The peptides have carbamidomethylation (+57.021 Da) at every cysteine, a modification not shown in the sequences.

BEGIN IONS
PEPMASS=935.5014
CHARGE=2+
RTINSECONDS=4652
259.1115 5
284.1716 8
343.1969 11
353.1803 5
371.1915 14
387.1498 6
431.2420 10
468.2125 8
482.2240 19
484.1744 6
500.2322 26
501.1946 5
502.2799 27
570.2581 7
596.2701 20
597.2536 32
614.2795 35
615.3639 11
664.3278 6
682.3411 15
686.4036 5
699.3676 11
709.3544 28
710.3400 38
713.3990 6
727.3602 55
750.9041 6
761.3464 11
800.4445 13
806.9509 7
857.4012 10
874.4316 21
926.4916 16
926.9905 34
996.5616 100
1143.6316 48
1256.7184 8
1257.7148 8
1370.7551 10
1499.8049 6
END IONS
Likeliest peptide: unidentified

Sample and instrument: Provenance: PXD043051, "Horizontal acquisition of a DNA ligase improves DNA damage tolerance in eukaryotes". The specimen is from Adineta vaga. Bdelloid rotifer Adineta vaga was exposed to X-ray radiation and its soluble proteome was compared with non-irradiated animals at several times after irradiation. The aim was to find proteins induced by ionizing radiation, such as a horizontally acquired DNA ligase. Recorded for this sample: material: whole animal soluble protein extract. Digestion protease: trypsin. For these measurements the instrument was timsTOF Pro.